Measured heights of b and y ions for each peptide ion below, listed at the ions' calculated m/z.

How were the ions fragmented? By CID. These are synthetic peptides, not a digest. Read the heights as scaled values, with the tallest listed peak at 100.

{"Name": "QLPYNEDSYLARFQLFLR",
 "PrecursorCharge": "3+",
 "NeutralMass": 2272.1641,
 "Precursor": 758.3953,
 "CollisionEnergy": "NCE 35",
 "mass_to_charge": [218.139, 242.150, 274.681, 288.203, 338.711, 339.203, 412.245, 435.271, 490.295, 502.266, 525.814, 548.355, 582.356, 616.309, 663.888, 676.414, 707.404, 725.852, 745.352, 764.917, 799.386, 823.482, 829.438, 860.378, 863.415, 886.460, 919.957, 947.411, 979.584, 993.491, 1050.033, 1050.621, 1073.060, 1110.474, 1223.558, 1294.595, 1326.768, 1413.800],
 "relInt": [1, 17, 1, 2, 1, 1, 2, 4, 15, 3, 20, 8, 15, 7, 11, 7, 100, 16, 9, 49, 4, 9, 80, 4, 6, 94, 4, 3, 2, 2, 4, 4, 5, 1, 1, 1, 1, 1],
 "assignment": ["y3++", "b2", "y4++", "y2", "y5++", "b3", "y6++", "y3", "y7++", "b4", "y8++", "y4", "y9++", "b5", "y10++", "y5", "y11++", "b12++", "b6", "y12++", "b13++", "y6", "y13++", "b7", "b14++", "y14++", "b15++", "b8", "y7", "b16++", "b17++", "y8", "y17++", "b9", "b10", "b11", "y10", "y11"]}

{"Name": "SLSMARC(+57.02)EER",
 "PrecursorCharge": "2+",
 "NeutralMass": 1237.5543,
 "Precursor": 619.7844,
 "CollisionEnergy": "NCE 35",
 "mass_to_charge": [175.119, 201.123, 288.155, 304.162, 375.172, 410.690, 419.196, 433.204, 468.207, 476.210, 490.233, 519.726, 576.268, 593.235, 646.334, 749.336, 806.365, 820.373, 935.407, 951.414, 1038.446, 1064.450, 1151.530],
 "relInt": [6, 5, 7, 38, 1, 2, 3, 4, 1, 6, 3, 12, 15, 27, 13, 2, 4, 1, 67, 2, 3, 100, 1],
 "assignment": ["y1", "b2", "b3", "y2", "y5++", "y6++", "b4", "y3", "b8++", "y7++", "b5", "y8++", "y9++", "y4", "b6", "y5", "b7", "y6", "b8", "y7", "y8", "b9", "y9"]}

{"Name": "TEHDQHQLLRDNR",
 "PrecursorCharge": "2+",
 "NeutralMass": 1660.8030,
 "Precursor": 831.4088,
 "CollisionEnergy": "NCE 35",
 "mass_to_charge": [289.162, 368.156, 404.189, 457.762, 483.183, 526.291, 590.321, 629.818, 647.834, 673.374, 687.331, 716.364, 744.353, 748.301, 780.885, 786.458, 876.359, 914.517, 989.444, 1051.576, 1102.528, 1179.634, 1258.629, 1294.661, 1373.656, 1487.699],
 "relInt": [48, 4, 4, 1, 8, 1, 87, 1, 10, 1, 1, 65, 5, 5, 3, 7, 2, 1, 4, 2, 6, 11, 10, 2, 100, 4],
 "assignment": ["y2", "b3", "y3", "y7++", "b4", "y8++", "y9++", "b10++", "y10++", "y5", "b11++", "y11++", "b12++", "b6", "y12++", "y6", "b7", "y7", "b8", "y8", "b9", "y9", "b10", "y10", "b11", "b12"]}

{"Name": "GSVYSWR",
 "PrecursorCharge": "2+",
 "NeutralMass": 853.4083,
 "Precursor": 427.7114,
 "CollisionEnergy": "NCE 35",
 "mass_to_charge": [145.061, 175.119, 244.129, 306.150, 355.685, 361.198, 399.201, 407.193, 448.230, 494.225, 611.294, 680.304, 710.362, 797.394],
 "relInt": [3, 2, 12, 1, 53, 10, 2, 18, 39, 6, 100, 2, 15, 1],
 "assignment": ["b2", "y1", "b3", "y4++", "y5++", "y2", "y6++", "b4", "y3", "b5", "y4", "b6", "y5", "y6"]}